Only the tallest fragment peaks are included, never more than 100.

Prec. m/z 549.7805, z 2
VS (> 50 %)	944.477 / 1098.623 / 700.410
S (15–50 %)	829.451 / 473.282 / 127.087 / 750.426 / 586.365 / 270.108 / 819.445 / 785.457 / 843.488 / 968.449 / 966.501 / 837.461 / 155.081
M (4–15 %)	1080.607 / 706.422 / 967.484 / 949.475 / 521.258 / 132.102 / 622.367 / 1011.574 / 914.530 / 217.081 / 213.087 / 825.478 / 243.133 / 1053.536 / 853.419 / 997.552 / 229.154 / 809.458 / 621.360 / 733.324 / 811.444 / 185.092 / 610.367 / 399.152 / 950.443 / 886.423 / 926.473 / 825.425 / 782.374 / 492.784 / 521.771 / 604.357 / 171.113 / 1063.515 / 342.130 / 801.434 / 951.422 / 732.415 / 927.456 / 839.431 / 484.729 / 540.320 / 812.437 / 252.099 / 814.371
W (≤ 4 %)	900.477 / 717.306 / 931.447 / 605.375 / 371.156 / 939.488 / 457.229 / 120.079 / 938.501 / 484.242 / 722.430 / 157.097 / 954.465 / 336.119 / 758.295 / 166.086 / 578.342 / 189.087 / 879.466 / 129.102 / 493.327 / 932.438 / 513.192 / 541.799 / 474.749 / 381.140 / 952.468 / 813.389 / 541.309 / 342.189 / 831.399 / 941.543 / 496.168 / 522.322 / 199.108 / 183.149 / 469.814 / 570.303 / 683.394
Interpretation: GPDENIRANL
Match confidence: very high, 99%
Also possible: none close
Elemental formula: C45H75N15O17
Calculated mass: 1097.5465 Da
Precursor mass error: -0.1 ppm
Intensity explained: 42%
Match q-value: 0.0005
From protein: tRNA (guanine(10)-N(2))-methyltransferase TRMT11 (TRMT11, Q7Z4G4)
Order not fixed by the main ion series: G1-P2
Fragment annotation: [(127.087, "a2"), (132.102, "y1"), (155.081, "b2"), (185.092, "internal-PD-CO"), (213.087, "internal-PD"), (252.099, "b3-H2O"), (270.108, "b3"), (342.130, "internal-PDE"), (342.189, "internal-RAN"), (371.156, "a4"), (381.140, "b4-H2O"), (399.152, "b4"), (473.282, "y4"), (496.168, "b5-NH3"), (513.192, "b5"), (586.365, "y5"), (700.410, "y6"), (782.374, "b7"), (811.444, "y7-H2O"), (825.425, "a8"), (829.451, "y7"), (853.419, "b8"), (926.473, "y8-H2O"), (927.456, "y8-NH3"), (944.477, "y8")]

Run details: The sample originates from Homo sapiens. Conditions of this sample: strain: C1R.B*07:02; material: B-lymphoblastoid cells; genotype: transfected with HLA-B*07:02; treatment: uninfected; extract: HLA class I peptides immunopurified with W6/32 antibody; fraction: pool 2. There was no protease digestion in this experiment. Spectra were acquired on Q Exactive.